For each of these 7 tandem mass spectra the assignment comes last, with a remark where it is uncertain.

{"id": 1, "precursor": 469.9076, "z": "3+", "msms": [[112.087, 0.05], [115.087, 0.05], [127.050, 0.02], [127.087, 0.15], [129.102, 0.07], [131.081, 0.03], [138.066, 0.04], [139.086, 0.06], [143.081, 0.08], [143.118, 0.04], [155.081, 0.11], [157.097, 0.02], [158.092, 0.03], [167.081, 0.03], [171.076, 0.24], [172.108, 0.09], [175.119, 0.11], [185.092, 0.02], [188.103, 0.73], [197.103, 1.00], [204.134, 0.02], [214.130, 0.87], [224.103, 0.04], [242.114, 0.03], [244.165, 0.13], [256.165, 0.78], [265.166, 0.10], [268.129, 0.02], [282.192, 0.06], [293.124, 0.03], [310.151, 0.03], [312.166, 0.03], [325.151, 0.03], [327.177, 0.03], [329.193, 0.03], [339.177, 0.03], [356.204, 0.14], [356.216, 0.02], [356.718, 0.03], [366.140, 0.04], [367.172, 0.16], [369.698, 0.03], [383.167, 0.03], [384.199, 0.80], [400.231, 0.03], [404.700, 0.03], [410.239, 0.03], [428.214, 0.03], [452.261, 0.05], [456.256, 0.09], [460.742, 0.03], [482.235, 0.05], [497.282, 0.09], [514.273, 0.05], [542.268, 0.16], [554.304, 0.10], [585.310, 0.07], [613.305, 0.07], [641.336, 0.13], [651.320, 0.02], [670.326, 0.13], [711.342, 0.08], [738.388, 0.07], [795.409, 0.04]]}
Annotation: 175.119 y(1) +R; 329.193 y(3) +GP; 400.231 y(4) +A; 497.282 y(5) +P; 554.304 y(6) +G; 641.336 y(7) +S; 738.388 y(8) +P; 369.698 y(8)++; 795.409 y(9) +G; 214.130 b(2) +RG; 542.268 b(6); 613.305 b(7) +A; 670.326 b(8) +G; 158.092 y(1)-NH3; 312.166 y(3)-NH3; 197.103 b(2)-NH3; 514.273 a(6); 585.310 a(7); 115.087 int AA-CO; 127.087 int GP-CO; 143.081 int AA; 155.081 int GP; 157.097 int PS-CO; 167.081 int PS-H2O; 185.092 int PS; 224.103 int GPS-H2O; 242.114 int GPS; 112.087 imm. R-NH3
Interpretation: RGEAGAAGPSGPAGPR
P(correct): 99%
Backbone bonds with an ion: 10 of 15 | Order not fixed by the main ion series: R1-G2, E3-A6, G14-P15

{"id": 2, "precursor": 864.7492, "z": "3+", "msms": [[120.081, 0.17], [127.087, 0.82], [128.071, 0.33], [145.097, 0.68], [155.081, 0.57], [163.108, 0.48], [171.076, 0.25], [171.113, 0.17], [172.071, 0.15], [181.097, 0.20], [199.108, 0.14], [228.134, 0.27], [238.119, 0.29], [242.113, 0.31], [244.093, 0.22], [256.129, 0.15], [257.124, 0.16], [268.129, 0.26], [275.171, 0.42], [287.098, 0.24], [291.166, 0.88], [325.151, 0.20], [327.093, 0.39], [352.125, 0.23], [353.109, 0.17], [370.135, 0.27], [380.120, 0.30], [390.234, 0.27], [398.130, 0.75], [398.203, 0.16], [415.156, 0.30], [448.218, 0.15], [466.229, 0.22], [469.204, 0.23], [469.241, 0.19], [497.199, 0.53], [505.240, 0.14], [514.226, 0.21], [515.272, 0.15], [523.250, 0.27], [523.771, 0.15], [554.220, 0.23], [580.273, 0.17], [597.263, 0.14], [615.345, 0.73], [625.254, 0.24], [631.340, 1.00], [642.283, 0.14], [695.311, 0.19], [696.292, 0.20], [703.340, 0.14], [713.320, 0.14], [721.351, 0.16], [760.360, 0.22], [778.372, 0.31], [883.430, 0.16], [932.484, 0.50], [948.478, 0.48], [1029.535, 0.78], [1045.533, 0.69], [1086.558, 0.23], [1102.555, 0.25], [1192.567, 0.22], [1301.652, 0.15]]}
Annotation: none made
Interpretation: no confident match

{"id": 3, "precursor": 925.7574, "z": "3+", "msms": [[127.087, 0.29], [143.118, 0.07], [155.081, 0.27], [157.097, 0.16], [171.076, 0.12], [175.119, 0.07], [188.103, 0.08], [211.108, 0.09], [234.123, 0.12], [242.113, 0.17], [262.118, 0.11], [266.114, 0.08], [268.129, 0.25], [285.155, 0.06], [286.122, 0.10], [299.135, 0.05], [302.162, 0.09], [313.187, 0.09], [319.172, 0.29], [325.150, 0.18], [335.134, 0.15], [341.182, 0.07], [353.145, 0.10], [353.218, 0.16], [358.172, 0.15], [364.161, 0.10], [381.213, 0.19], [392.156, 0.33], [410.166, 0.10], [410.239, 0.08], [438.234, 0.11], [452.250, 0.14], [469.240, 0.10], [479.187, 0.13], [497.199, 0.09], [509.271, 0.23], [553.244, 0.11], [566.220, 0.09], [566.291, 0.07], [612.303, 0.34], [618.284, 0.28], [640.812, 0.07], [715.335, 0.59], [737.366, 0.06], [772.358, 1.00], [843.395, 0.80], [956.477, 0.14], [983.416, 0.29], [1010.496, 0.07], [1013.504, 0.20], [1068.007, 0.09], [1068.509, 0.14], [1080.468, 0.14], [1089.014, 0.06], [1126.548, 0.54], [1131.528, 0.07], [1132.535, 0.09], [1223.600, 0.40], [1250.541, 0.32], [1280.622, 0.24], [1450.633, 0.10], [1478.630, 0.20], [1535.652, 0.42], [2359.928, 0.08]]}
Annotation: 175.119 y(1) +R; 319.172 y(3) +SG; 618.284 y(6) +P[+15.9949]GE; 715.335 y(7) +P; 358.172 y(7)++; 772.358 y(8) +G; 843.395 y(9) +A; 956.477 y(10) +L; 1013.504 y(11) +G; 1126.548 y(12) +P[+15.9949]; 1223.600 y(13) +P; 612.303 y(13)++; 1280.622 y(14) +G; 640.812 y(14)++; 1131.528 y(24)++; 299.135 b(3) +QGP[+15.9949]; 497.199 b(6)-NH3; 983.416 b(11)-NH3; 1080.468 b(12)-NH3; 1250.541 b(14)-NH3; 1478.630 b(16)-NH3; 1535.652 b(17)-NH3; 127.087 int GP-CO; 155.081 int GP; 171.076 int GP[+15.9949]; 211.108 int PP[+15.9949]; 268.129 int GPP[+15.9949]; 286.122 int GPM; 325.150 int GPP[+15.9949]G; 381.213 int PP[+15.9949]GL; 452.250 int PP[+15.9949]GLA; 509.271 int PP[+15.9949]GLAG; 553.244 int PP[+15.9949]GPMG
Interpretation: QGP[+15.9949]SGASGERGPP[+15.9949]GPMGPP[+15.9949]GLAGPP[+15.9949]GESGR
P(correct): 35%

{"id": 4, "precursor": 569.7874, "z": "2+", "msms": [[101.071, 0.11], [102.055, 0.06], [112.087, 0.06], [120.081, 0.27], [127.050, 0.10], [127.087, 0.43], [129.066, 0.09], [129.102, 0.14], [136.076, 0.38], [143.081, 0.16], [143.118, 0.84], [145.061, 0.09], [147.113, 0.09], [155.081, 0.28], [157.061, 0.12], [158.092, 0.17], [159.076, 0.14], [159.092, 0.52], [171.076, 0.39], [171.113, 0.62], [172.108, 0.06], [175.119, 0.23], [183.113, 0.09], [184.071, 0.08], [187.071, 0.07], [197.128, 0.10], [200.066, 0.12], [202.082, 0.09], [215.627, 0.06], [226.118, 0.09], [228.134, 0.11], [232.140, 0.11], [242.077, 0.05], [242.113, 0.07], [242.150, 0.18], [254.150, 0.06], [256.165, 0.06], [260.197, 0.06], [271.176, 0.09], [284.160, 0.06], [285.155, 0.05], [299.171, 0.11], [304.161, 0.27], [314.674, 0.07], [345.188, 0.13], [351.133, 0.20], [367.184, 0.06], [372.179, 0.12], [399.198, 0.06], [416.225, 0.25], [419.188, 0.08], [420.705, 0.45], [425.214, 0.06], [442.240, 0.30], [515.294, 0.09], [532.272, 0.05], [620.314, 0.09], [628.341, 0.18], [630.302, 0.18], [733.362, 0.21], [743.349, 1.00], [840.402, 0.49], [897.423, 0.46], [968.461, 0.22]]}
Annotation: 175.119 y(1) +R; 442.240 y(4) +P[+15.9949]GP; 630.302 y(6) +GM; 743.349 y(7) +P[+15.9949]; 372.179 y(7)++; 840.402 y(8) +P; 420.705 y(8)++; 897.423 y(9) +G; 968.461 y(10) +A; 171.113 b(2) +GL; 242.150 b(3) +A; 299.171 b(4) +G; 158.092 y(1)-NH3; 425.214 y(4)-NH3; 143.118 a(2); 271.176 a(4); 101.071 int AG-CO; 127.087 int GP-CO; 129.066 int AG; 143.081 int P[+15.9949]G-CO; 155.081 int GP; 171.076 int P[+15.9949]G; 226.118 int AGP; 112.087 imm. R-NH3
Interpretation: GLAGPP[+15.9949]GMP[+15.9949]GPR
P(correct): 50%
Other candidates: GLAGPP[+15.9949]GMPGP[+15.9949]R (prob. 25%)

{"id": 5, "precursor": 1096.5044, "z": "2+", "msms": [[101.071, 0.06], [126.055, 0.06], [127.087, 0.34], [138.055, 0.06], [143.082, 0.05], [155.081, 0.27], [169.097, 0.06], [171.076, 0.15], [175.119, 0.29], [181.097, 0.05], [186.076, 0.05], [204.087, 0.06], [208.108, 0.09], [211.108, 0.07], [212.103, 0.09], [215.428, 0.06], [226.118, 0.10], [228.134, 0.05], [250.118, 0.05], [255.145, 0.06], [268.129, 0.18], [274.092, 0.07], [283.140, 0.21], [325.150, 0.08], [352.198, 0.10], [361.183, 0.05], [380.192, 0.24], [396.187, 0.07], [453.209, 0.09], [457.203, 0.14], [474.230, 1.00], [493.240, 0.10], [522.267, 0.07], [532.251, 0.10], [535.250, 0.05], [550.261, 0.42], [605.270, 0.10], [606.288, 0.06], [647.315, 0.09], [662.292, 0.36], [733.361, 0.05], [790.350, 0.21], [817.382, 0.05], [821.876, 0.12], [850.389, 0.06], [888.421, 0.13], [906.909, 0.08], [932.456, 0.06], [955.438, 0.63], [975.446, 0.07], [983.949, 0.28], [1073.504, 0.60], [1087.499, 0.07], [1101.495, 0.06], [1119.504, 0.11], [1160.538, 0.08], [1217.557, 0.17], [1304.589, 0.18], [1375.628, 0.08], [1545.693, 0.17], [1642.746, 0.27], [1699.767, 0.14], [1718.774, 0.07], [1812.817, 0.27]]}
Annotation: 175.119 y(1) +R; 361.183 y(3) +GE; 474.230 y(4) +P[+15.9949]; 605.270 y(5) +M; 662.292 y(6) +G; 790.350 y(7) +Q; 1073.504 y(10) +P[+15.9949]GL; 1160.538 y(11) +S; 1217.557 y(12) +G; 1304.589 y(13) +S; 1375.628 y(14) +A; 1545.693 y(16) +P[+15.9949]G; 1642.746 y(17) +P; 821.876 y(17)++; 1699.767 y(18) +G; 850.389 y(18)++; 1812.817 y(19) +P[+15.9949]; 906.909 y(19)++; 955.438 y(20)++ +P; 983.949 y(21)++ +G; 155.081 b(2) +GP; 226.118 b(3) +A; 283.140 b(4) +G; 380.192 b(5) +P; 493.240 b(6) +P[+15.9949]; 550.261 b(7) +G; 647.315 b(8) +P; 817.382 b(10) +P[+15.9949]G; 888.421 b(11) +A; 975.446 b(12) +S; 1119.504 b(14) +GS; 1718.774 b(20); 457.203 y(4)-NH3; 208.108 b(3)-H2O; 532.251 b(7)-H2O; 1101.495 b(14)-H2O; 127.087 a(2); 255.145 a(4); 352.198 a(5); 522.267 a(7); 1087.499 precursor-H2O++; 143.082 int P[+15.9949]G-CO; 169.097 int PA; 171.076 int P[+15.9949]G; 211.108 int PP[+15.9949]; 268.129 int GPP[+15.9949]; 325.150 int GPP[+15.9949]G; 535.250 int PP[+15.9949]GPP[+15.9949]G; 101.071 imm. Q
Interpretation: GPAGPP[+15.9949]GPP[+15.9949]GASGSP[+15.9949]GLQGMP[+15.9949]GER
P(correct): 75%

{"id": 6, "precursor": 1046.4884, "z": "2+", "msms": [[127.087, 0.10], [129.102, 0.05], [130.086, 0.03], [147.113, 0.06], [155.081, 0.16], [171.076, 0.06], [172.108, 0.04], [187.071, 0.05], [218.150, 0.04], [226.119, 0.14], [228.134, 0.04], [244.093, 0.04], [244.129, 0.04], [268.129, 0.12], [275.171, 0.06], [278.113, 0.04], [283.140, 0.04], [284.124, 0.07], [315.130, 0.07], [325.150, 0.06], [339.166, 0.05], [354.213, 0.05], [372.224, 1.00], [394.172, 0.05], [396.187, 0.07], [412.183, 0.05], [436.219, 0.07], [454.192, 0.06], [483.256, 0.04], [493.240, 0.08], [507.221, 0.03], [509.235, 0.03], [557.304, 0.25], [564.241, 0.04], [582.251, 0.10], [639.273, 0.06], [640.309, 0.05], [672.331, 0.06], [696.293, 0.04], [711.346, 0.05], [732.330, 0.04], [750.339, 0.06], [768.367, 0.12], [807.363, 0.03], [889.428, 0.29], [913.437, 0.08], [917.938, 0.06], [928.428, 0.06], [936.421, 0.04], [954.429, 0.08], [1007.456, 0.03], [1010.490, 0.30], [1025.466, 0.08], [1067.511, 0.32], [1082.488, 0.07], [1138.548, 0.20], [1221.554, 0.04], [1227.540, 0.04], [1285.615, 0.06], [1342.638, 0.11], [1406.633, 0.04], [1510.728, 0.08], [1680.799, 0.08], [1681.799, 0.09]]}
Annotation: 147.113 y(1) +K; 218.150 y(2) +A; 275.171 y(3) +G; 372.224 y(4) +P; 557.304 y(6) +GQ; 672.331 y(7) +D; 913.437 y(10) +P[+15.9949]GA; 1010.490 y(11) +P; 1067.511 y(12) +G; 1138.548 y(13) +A; 1285.615 y(14) +F; 1342.638 y(15) +G; 1510.728 y(17) +PA; 1680.799 y(19) +P[+15.9949]G; 889.428 y(20)++ +P; 917.938 y(21)++ +G; 187.071 b(2) +GE; 315.130 b(4) +AG; 412.183 b(5) +P; 582.251 b(7) +P[+15.9949]G; 750.339 b(9) +PA; 807.363 b(10) +G; 954.429 b(11) +F; 1025.466 b(12) +A; 1082.488 b(13) +G; 129.102 y(1)-H2O; 130.086 y(1)-NH3; 354.213 y(4)-H2O; 483.256 y(5)-NH3; 394.172 b(5)-H2O; 507.221 b(6)-H2O; 564.241 b(7)-H2O; 732.330 b(9)-H2O; 936.421 b(11)-H2O; 1007.456 b(12)-H2O; 127.087 int GP-CO; 155.081 int GP; 171.076 int P[+15.9949]G; 226.119 int QP; 244.093 int GAD; 268.129 int GPP[+15.9949]; 283.140 int GQP; 325.150 int GPP[+15.9949]G; 339.166 int AGPP[+15.9949]; 396.187 int P[+15.9949]GPAG; 436.219 int PP[+15.9949]GPA; 454.192 int PP[+15.9949]GAD; 493.240 int PP[+15.9949]GPAG; 1681.799 y(19) iso1
Interpretation: GEAGPP[+15.9949]GPAGFAGPP[+15.9949]GADGQPGAK
P(correct): 70%

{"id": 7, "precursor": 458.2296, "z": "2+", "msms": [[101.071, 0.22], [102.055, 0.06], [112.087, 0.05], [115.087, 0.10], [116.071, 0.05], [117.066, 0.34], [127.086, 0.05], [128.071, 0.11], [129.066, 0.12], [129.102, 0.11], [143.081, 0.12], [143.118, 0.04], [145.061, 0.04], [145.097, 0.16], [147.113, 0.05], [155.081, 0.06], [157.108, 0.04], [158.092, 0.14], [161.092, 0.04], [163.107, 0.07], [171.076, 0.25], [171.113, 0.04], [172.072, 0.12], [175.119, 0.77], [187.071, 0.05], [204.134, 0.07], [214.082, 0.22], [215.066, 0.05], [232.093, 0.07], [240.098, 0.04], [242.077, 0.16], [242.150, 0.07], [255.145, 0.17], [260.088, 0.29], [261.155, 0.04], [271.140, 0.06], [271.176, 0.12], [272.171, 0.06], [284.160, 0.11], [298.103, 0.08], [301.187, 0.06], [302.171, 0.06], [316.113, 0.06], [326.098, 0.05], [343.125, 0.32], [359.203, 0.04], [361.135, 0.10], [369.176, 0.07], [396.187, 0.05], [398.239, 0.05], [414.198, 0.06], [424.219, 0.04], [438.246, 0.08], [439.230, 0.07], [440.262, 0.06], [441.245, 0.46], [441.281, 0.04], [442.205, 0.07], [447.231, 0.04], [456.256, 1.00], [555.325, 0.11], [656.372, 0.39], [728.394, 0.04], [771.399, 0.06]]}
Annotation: 175.119 y(1) +R; 272.171 y(2) +P; 359.203 y(3) +S; 456.256 y(4) +P; 555.325 y(5) +V; 656.372 y(6) +T; 771.399 y(7) +D; 145.061 b(1) +[+57.0215]-S; 260.088 b(2) +D; 361.135 b(3) +T; 157.108 y(1)-H2O; 158.092 y(1)-NH3; 255.145 y(2)-NH3; 438.246 y(4)-H2O; 439.230 y(4)-NH3; 242.077 b(2)-H2O; 343.125 b(3)-H2O; 117.066 a(1); 232.093 a(2); 284.160 int VPS; 112.087 imm. R-NH3
Interpretation: [+57.0215]-SDTVPSPR
P(correct): 90%
Backbone bonds with an ion: 7 of 7 | Order not fixed by the main ion series: none

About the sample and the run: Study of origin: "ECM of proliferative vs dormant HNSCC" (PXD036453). Species in the dataset: Homo sapiens and Mus musculus. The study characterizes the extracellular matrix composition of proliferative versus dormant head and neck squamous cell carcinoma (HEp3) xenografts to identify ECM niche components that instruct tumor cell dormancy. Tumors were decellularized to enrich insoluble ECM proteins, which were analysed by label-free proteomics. The digesting enzyme was trypsin. The mass spectrometer used for acquisition was LTQ Orbitrap Velos.